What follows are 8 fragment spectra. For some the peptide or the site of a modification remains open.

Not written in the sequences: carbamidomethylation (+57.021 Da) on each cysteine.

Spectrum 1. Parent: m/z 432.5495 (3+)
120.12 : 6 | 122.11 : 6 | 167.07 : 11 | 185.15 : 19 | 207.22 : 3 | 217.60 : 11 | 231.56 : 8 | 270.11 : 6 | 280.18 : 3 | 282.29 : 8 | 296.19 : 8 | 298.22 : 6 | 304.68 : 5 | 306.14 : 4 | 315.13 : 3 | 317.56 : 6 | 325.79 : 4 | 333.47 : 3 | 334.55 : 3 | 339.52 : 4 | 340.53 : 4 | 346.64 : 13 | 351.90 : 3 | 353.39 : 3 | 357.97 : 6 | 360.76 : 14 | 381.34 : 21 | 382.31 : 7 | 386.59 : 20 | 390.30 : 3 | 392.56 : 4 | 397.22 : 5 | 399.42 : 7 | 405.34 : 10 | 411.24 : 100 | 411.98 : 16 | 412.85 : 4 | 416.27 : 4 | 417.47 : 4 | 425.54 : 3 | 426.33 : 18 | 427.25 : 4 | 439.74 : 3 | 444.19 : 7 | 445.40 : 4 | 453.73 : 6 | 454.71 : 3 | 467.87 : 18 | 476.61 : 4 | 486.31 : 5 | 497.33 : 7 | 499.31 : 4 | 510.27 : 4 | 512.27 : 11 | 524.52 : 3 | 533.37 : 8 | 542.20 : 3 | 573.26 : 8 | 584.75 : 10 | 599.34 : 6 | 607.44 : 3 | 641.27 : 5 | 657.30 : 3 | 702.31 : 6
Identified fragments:
185.15 → y1+ +R[+10.0083]
298.22 → y2+ +I
360.76 → b5++
426.33 → b6++ +M
167.07 → y1-H2O+ or b2++
Assignment: R[+10.0083]R[+10.0083]EEEMM[+15.9949]IR[+10.0083]
Assignment confidence: strong, 90%
Other possibilities: R[+10.0083]R[+10.0083]EEEM[+15.9949]MIR[+10.0083] (very weak, 5%)
Too few site-determining ions to place the modification firmly.

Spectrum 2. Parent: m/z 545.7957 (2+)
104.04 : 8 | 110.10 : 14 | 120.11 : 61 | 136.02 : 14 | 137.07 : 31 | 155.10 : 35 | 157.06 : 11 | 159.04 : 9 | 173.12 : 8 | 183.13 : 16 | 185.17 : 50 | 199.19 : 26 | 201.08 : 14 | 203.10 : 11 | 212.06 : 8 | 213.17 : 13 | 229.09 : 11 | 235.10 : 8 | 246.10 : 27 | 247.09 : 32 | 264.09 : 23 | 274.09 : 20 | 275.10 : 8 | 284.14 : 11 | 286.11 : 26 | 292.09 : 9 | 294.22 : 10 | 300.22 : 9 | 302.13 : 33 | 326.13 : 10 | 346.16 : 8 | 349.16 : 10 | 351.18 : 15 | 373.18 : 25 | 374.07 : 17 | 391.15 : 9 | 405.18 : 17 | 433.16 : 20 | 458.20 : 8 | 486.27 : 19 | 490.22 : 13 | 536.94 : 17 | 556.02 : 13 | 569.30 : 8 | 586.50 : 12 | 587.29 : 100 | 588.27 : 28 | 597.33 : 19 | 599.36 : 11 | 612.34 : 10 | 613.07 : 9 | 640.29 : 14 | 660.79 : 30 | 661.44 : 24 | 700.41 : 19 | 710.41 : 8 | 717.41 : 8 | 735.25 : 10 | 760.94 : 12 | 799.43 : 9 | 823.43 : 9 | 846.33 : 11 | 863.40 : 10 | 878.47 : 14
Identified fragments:
155.10 → y1+ +K[+8.0142]
302.13 → y2+ +F
433.16 → y3+ +M
490.22 → y4+ +G
587.29 → y5+ +P
294.22 → y5++
700.41 → y6+ +I
799.43 → y7+ +V
292.09 → b2+ +QY
391.15 → b3+ +V
137.07 → y1-H2O+
284.14 → y2-H2O+
569.30 → y5-H2O+
274.09 → b2-H2O+
373.18 → b3-H2O+
486.27 → b4-H2O+
640.29 → b6-H2O+
264.09 → a2+
536.94 → p-H2O++
104.04 → immonium M
120.11 → immonium F
136.02 → immonium Y
588.27 → y5+ M+1
Assignment: QYVIPGMFK[+8.0142]
Assignment confidence: very strong, 99%

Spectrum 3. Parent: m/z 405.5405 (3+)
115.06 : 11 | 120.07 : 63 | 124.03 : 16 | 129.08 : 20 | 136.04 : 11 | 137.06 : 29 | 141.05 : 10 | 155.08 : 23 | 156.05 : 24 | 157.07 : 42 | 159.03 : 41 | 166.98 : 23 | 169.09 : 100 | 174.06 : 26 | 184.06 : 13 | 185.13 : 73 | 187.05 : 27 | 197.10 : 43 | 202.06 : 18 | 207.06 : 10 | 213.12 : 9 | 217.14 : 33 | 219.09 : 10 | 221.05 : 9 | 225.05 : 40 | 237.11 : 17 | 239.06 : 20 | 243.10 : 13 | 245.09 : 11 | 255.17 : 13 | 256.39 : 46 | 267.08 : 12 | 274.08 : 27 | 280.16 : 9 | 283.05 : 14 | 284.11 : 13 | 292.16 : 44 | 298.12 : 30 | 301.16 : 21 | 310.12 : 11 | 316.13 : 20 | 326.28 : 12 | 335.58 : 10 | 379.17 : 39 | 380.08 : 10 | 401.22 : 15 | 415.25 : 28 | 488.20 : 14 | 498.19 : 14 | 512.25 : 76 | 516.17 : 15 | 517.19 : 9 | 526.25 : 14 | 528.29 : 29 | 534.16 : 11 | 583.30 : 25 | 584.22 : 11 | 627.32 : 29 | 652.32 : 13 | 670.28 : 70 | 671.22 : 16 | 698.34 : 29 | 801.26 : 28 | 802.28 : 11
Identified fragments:
155.08 → y1+ +K[+8.0142]
292.16 → y2+ +H
379.17 → y3+ +S
526.25 → y4+ +F
583.30 → y5+ +G
670.28 → y6+ +S
335.58 → y6++
801.26 → y7+ +M
401.22 → y7++
202.06 → b2+ +NS
301.16 → b3+ +V
137.06 → y1-H2O+
184.06 → b2-H2O+
174.06 → a2+
120.07 → immonium F
380.08 → y3+ M+1
584.22 → y5+ M+1
671.22 → y6+ M+1
802.28 → y7+ M+1
Assignment: NSVLMSGFSHK[+8.0142]
Assignment confidence: very strong, 99%

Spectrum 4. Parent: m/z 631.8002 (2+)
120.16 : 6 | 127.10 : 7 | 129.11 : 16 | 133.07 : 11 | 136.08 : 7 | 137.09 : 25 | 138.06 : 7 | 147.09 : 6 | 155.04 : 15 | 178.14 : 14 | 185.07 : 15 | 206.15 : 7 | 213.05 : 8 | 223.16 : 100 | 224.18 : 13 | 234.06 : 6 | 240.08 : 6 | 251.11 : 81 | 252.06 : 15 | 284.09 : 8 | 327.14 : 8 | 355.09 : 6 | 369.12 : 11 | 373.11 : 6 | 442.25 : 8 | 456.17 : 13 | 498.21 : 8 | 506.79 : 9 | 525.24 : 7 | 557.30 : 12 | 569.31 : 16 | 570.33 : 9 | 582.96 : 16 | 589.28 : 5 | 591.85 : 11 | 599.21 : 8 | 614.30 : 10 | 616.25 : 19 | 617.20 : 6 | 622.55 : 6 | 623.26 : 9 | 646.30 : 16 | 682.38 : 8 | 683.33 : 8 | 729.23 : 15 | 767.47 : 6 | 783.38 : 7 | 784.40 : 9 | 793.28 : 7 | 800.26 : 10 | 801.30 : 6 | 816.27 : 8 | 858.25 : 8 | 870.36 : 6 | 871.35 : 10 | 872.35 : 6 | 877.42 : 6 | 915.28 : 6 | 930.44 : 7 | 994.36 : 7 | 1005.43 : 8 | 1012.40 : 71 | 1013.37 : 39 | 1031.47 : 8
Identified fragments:
155.04 → y1+ +K[+8.0142]
284.09 → y2+ +E
557.30 → y4+ +CI
800.26 → y6+ +NE
915.28 → y7+ +D
1012.40 → y8+ +P
506.79 → y8++
251.11 → b2+ +HL
137.09 → y1-H2O+
783.38 → y6-NH3+
994.36 → y8-H2O+
234.06 → b2-NH3+
223.16 → a2+
801.30 → y6+ M+1
1013.37 → y8+ M+1
Assignment: HLPDNECIEK[+8.0142]
Assignment confidence: very strong, 99%

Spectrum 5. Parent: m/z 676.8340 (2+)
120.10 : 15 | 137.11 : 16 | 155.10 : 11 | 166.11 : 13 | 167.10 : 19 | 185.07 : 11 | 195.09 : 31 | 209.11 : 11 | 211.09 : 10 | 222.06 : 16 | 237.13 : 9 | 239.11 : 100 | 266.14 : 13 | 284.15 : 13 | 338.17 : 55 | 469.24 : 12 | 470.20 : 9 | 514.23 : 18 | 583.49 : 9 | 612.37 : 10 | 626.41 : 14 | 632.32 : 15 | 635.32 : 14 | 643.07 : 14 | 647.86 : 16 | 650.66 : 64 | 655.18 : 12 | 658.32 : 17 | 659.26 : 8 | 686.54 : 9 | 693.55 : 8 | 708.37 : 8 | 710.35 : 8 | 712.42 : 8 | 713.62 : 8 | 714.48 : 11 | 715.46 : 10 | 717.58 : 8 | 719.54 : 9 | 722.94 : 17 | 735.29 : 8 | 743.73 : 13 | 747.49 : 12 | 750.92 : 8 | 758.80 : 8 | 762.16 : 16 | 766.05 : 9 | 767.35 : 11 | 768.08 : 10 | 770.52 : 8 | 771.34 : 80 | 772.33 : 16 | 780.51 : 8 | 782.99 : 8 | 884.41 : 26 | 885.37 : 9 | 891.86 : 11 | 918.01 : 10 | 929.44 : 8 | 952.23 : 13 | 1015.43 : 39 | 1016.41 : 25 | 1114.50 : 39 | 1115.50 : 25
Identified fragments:
155.10 → y1+ +K[+8.0142]
284.15 → y2+ +E
514.23 → y4+ +TE
771.34 → y7+ +GAE
884.41 → y8+ +L
1015.43 → y9+ +M
1114.50 → y10+ +V
626.41 → y11++ +H
239.11 → b2+ +TH
338.17 → b3+ +V
469.24 → b4+ +M
710.35 → b7+ +LGA
137.11 → y1-H2O+
266.14 → y2-H2O+
211.09 → a2+
772.33 → y7+ M+1
885.37 → y8+ M+1
1016.41 → y9+ M+1
1115.50 → y10+ M+1
Assignment: THVMLGAETEEK[+8.0142]
Assignment confidence: very strong, 99%

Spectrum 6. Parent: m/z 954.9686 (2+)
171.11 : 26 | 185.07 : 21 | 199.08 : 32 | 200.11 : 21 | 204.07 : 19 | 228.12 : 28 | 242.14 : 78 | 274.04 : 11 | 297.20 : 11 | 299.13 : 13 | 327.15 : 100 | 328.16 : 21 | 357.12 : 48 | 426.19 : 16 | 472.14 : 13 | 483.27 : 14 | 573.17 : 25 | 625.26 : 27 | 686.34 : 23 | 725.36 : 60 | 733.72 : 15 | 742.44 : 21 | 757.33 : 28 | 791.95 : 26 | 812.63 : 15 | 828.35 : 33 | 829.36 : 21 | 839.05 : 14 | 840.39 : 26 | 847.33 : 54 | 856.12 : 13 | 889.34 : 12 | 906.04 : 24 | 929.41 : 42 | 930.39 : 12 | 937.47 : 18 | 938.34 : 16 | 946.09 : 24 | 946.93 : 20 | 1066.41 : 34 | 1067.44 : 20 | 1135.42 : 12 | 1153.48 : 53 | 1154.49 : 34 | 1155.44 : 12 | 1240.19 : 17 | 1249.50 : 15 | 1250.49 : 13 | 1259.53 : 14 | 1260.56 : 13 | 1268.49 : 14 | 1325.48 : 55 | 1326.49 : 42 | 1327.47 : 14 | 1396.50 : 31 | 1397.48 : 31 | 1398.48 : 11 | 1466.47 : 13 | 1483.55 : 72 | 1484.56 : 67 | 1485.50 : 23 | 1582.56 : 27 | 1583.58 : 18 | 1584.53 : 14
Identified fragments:
185.07 → y1+ +R[+10.0083]
242.14 → y2+ +G
357.12 → y3+ +D
472.14 → y4+ +D
573.17 → y5+ +T
686.34 → y6+ +L
757.33 → y7+ +A
828.35 → y8+ +A
929.41 → y9+ +T
1066.41 → y10+ +H
1153.48 → y11+ +S
1268.49 → y12+ +D
1325.48 → y13+ +G
1396.50 → y14+ +A
1483.55 → y15+ +S
742.44 → y15++
1582.56 → y16+ +V
791.95 → y16++
856.12 → y17++ +Q
199.08 → b2+ +VV
327.15 → b3+ +Q
426.19 → b4+ +V
171.11 → a2+
299.13 → a3+
1135.42 → b12-NH3+ or y11-H2O+
946.09 → p-H2O++
829.36 → y8+ M+1
930.39 → y9+ M+1
1067.44 → y10+ M+1
1154.49 → y11+ M+1
1326.49 → y13+ M+1
1397.48 → y14+ M+1
1484.56 → y15+ M+1
1583.58 → y16+ M+1
Assignment: VVQVSAGDSHTAALTDDGR[+10.0083]
Assignment confidence: very strong, 99%

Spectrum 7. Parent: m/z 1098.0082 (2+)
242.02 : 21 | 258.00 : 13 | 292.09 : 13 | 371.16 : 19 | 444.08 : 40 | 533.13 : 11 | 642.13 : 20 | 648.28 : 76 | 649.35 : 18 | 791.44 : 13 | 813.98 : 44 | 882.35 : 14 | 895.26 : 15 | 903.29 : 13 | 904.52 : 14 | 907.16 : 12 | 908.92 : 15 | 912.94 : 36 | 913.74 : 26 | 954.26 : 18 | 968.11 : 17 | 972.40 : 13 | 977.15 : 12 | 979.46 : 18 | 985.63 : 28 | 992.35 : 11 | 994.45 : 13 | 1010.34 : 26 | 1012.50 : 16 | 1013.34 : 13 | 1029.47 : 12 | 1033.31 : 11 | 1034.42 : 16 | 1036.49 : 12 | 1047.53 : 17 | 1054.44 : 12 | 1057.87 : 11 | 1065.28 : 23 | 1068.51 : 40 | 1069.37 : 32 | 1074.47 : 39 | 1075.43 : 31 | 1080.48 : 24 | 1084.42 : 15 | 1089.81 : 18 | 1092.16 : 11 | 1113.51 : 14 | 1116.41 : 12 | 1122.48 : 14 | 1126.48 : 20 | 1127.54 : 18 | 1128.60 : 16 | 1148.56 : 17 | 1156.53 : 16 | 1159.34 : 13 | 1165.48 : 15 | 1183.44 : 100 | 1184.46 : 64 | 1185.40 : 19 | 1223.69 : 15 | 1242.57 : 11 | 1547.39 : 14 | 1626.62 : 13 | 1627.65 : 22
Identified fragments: none
Assignment: no reliable match

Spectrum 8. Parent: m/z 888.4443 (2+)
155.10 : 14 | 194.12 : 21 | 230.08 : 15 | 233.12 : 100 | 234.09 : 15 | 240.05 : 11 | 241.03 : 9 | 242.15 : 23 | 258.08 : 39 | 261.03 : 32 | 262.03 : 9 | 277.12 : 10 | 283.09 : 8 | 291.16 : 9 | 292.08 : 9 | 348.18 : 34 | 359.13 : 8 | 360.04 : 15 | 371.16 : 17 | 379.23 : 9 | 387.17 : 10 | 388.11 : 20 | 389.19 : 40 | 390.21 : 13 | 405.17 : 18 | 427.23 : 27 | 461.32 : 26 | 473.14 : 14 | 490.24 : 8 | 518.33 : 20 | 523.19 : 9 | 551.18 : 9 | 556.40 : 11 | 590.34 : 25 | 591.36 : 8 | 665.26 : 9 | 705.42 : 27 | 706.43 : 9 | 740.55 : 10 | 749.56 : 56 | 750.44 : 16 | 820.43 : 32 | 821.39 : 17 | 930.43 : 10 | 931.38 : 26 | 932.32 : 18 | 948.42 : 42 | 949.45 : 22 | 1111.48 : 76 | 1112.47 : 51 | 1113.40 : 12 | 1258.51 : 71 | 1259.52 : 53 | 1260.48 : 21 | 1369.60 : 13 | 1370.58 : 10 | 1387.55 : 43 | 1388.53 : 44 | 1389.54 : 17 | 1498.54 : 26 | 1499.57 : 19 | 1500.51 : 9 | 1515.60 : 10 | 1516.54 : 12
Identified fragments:
155.10 → y1+ +K[+8.0142]
291.16 → y2+ +K[+8.0142]
348.18 → y3+ +G
461.32 → y4+ +L
590.34 → y5+ +E
705.42 → y6+ +D
820.43 → y7+ +D
948.42 → y8+ +Q
1111.48 → y9+ +Y
556.40 → y9++
1258.51 → y10+ +F
1387.55 → y11+ +E
1515.60 → y12+ +Q
261.03 → b2+ +FL
389.19 → b3+ +Q
518.33 → b4+ +E
665.26 → b5+ +F
930.43 → y8-H2O+
931.38 → y8-NH3+
1369.60 → y11-H2O+
371.16 → b3-H2O+
233.12 → a2+
490.24 → a4+
390.21 → b3+ M+1
591.36 → y5+ M+1
706.43 → y6+ M+1
821.39 → y7+ M+1
932.32 → y8-NH3+ M+1
949.45 → y8+ M+1
1112.47 → y9+ M+1
1259.52 → y10+ M+1
1388.53 → y11+ M+1
1516.54 → y12+ M+1
Assignment: FLQEFYQDDELGK[+8.0142]K[+8.0142]
Assignment confidence: very strong, 99%

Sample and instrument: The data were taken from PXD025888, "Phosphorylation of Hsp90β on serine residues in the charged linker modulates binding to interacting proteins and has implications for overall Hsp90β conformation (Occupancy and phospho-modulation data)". Material from Homo sapiens was analysed. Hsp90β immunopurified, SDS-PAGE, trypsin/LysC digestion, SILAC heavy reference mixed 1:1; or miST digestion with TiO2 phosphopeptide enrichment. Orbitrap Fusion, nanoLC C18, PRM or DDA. Recorded on Orbitrap Fusion. Fragment tolerance: 0.5 m/z.